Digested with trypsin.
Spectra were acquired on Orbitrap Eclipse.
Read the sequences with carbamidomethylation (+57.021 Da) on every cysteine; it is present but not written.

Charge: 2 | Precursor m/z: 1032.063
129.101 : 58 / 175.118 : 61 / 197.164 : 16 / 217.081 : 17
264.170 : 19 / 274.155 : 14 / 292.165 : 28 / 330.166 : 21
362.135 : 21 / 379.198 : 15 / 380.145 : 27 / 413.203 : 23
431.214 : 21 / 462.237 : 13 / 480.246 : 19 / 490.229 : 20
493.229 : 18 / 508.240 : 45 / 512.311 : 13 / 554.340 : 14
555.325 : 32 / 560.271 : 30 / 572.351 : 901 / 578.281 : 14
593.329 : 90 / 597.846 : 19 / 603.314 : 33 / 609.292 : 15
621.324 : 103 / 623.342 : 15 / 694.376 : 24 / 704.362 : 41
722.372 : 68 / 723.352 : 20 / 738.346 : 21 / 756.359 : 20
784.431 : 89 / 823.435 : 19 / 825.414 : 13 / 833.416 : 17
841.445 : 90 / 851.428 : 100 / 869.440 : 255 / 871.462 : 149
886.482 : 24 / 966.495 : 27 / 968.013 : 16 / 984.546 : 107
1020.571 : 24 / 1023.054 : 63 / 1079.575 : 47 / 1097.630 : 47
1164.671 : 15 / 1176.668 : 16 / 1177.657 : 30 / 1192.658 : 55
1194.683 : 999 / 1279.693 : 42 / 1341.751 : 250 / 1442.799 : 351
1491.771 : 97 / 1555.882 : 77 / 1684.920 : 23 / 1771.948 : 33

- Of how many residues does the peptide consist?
  It contains 18 residues.

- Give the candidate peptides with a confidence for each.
  KYSEITFPILSPDPATKR
How sure: 99%

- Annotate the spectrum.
  175.118 [y1] | 572.351 [y5] | 784.431 [y7] | 871.462 [y8] | 984.546 [y9] | 1097.630 [y10] | 1194.683 [y11] | 597.846 [y11++] | 1341.751 [y12] | 1442.799 [y13] | 1555.882 [y14] | 1684.920 [y15] | 1771.948 [y16] | 886.482 [y16++] | 968.013 [y17++] | 292.165 [b2] | 379.198 [b3] | 508.240 [b4] | 621.324 [b5] | 722.372 [b6] | 869.440 [b7] | 966.495 [b8] | 1079.575 [b9] | 1192.658 [b10] | 1279.693 [b11] | 1491.771 [b13] | 554.340 [y5-H2O] | 555.325 [y5-NH3] | 1176.668 [y11-H2O] | 1177.657 [y11-NH3] | 274.155 [b2-H2O] | 490.229 [b4-H2O] | 603.314 [b5-H2O] | 704.362 [b6-H2O] | 851.428 [b7-H2O] | 264.170 [a2] | 480.246 [a4] | 593.329 [a5] | 694.376 [a6] | 841.445 [a7] | 1164.671 [a10] | 1023.054 [precursor-H2O++] | 217.081 [int(SE)] | 330.166 [int(SEI)] | 362.135 [int(YSE-H2O)] | 380.145 [int(YSE)] | 413.203 [int(LSPD)] | 431.214 [int(SEIT)] | 493.229 [int(YSEI)] | 623.342 [int(PILSPD)]